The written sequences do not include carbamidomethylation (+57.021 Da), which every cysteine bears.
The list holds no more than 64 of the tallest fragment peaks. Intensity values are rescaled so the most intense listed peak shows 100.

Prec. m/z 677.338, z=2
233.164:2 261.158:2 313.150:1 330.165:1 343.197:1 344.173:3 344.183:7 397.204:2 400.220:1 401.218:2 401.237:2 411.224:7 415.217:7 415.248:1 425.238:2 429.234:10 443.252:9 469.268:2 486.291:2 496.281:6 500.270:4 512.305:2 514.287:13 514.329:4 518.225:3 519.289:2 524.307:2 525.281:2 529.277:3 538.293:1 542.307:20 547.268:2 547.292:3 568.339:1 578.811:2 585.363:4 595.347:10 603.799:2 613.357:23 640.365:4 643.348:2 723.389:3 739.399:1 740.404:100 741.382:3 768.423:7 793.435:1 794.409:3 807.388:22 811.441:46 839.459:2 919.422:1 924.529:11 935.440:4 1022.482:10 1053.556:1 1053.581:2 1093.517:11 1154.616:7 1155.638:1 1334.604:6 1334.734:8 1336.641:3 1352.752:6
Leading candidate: FLASQPYVDADK [90%]
Chemical formula: C62H92N14O20
Monoisotopic mass: 1352.6612 Da
Organism: Caulobacter vibrioides
Marked peaks: 233.164 a2; 261.158 b2; 401.218 b4-H2O; 519.289 a5; 529.277 b5-H2O; 547.268 y5; 547.292 b5; 603.799 y11++; 807.388 b7; 935.440 y8; 1022.482 y9; 1093.517 y10

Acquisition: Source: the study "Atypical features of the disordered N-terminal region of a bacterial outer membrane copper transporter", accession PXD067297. Taxon: Caulobacter vibrioides NA1000. The sample: strain: NA1000; medium: PYE. The digesting enzyme was trypsin. The spectra were recorded on timsTOF Pro.